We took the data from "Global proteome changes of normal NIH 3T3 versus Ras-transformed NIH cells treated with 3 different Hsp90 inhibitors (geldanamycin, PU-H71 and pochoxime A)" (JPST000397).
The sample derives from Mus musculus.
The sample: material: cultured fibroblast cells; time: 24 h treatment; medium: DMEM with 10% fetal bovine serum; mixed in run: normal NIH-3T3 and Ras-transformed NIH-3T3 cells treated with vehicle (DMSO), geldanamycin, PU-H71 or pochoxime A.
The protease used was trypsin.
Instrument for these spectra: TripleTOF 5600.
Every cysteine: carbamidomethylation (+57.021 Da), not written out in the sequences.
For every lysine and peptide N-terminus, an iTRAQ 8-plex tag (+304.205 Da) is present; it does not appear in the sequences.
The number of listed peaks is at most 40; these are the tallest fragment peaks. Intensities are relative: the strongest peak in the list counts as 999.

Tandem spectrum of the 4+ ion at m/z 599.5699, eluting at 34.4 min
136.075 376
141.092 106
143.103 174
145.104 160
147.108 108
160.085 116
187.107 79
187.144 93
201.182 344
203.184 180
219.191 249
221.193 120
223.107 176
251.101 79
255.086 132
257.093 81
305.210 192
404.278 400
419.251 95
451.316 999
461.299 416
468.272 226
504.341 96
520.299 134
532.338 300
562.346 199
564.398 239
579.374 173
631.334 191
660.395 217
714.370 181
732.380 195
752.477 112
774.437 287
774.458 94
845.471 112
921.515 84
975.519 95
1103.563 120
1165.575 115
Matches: {"VGAQNFEDVSYESTLK": 0.99}
Molecular formula: C92[13C]14H167N25[15N]2O35
Calculated monoisotopic mass: 2394.2528 Da
Intensity explained: 53%
Neutral mass: 2394.250 Da
Peak identities:
136.075  immonium Y
187.107  int(VS)
223.107  int(SY-CO)
251.101  int(SY)
305.210  intact tag
404.278  b1
451.316  y1
461.299  b2
504.341  a3
532.338  b3
564.398  y2
660.395  b4
752.477  y4
774.437  b5
921.515  b6
1165.575  b8